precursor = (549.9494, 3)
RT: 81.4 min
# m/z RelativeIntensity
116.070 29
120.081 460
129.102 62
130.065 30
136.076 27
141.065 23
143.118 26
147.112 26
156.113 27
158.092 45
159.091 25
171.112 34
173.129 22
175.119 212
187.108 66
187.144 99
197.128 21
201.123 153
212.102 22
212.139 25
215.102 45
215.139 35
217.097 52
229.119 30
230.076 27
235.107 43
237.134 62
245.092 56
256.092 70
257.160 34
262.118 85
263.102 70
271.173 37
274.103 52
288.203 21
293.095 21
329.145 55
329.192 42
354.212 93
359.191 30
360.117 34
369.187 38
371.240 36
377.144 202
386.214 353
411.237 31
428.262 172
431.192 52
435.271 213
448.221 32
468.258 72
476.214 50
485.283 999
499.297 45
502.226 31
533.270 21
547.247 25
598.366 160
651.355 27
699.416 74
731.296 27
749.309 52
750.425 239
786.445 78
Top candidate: FNDVASDISTLGGPRV
How sure: 0.99
Molecular formula: C71H114N20O25
Theoretical neutral mass: 1646.8264 Da
Precursor mass error: -0.0 ppm
Matched intensity: 65%
Bonds covered: 11 of 15
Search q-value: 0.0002
Protein: Phosphoenolpyruvate carboxykinase (ATP) (pckA, A0A0B6AZY1)
Position in protein: 514-529
Observed mass: 1646.826 Da
Annotated peaks: 120.081 -> F immonium | 143.118 -> int. VA-28 | 171.112 -> int. VA | 173.129 -> int. IS-28 | 187.108 -> int. DV-28 | 187.144 -> int. TL-28 | 197.128 -> int. TL-18 | 201.123 -> int. IS | 212.102 -> int. GGP | 215.102 -> int. DV | 215.139 -> int. TL | 229.119 -> int. DI | 230.076 -> int. ND | 245.092 -> b2-17 | 256.092 -> int. ASD-18 | 257.160 -> y2-17 | 262.118 -> b2 | 274.103 -> int. ASD | 329.145 -> int. NDV | 354.212 -> y3-17 | 359.191 -> int. STLG | 360.117 -> b3-17 | 371.240 -> y3 | 377.144 -> b3 | 411.237 -> y4-17 | 428.262 -> y4 | 448.221 -> a4 | 468.258 -> y5-17 | 476.214 -> b4 | 485.283 -> y5 | 547.247 -> b5 | 598.366 -> y6 | 699.416 -> y7 | 731.296 -> b7-18 | 749.309 -> b7 | 786.445 -> y8

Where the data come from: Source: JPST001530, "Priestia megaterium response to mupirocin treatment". Sample origin: Priestia megaterium NBRC 15308 = ATCC 14581. Experimental condition: strain: NBRC 15308 (ATCC 14581). The proteins had been digested by trypsin. Measured on Q Exactive.